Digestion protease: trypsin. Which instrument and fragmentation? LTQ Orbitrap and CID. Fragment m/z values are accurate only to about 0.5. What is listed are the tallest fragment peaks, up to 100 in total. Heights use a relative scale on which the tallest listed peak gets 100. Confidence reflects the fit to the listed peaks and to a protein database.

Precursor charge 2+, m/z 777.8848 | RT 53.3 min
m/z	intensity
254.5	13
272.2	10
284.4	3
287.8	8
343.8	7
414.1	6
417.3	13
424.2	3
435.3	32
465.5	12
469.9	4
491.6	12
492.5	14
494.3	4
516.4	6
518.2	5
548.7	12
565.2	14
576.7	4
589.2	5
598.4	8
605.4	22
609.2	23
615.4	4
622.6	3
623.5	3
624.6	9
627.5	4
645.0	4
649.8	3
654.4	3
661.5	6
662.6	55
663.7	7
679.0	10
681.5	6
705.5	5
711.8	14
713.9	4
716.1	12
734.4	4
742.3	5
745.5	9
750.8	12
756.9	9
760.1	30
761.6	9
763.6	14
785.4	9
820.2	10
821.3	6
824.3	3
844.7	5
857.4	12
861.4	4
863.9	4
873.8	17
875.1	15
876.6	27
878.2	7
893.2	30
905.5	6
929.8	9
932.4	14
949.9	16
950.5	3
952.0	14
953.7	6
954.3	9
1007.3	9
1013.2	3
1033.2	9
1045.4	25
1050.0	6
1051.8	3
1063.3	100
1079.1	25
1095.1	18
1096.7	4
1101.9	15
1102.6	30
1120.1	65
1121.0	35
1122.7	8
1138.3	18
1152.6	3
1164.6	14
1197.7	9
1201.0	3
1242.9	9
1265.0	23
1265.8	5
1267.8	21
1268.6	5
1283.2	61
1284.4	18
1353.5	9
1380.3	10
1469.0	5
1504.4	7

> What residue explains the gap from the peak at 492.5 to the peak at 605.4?
That is a gap of 112.9, so it matches leucine or isoleucine (L/I) (residue mass 113.1).

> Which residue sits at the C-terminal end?
Residue: arginine (R).

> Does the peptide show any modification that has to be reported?
No modifications to list.

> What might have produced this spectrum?
TWEDFLTGLGYPR, 0.99

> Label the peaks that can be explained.
662.6 y6, 435.3 y3, 1102.6 b10-H2O, 876.6 y8, 1045.4 b9-H2O, 605.4 y5, 1267.8 y11, 492.5 y4, 763.6 y7, 932.4 b8-H2O, 417.3 b3, 272.2 y2, 745.5 y7-H2O, 663.7 y6 iso1, 1268.6 y11 iso1, 950.5 b8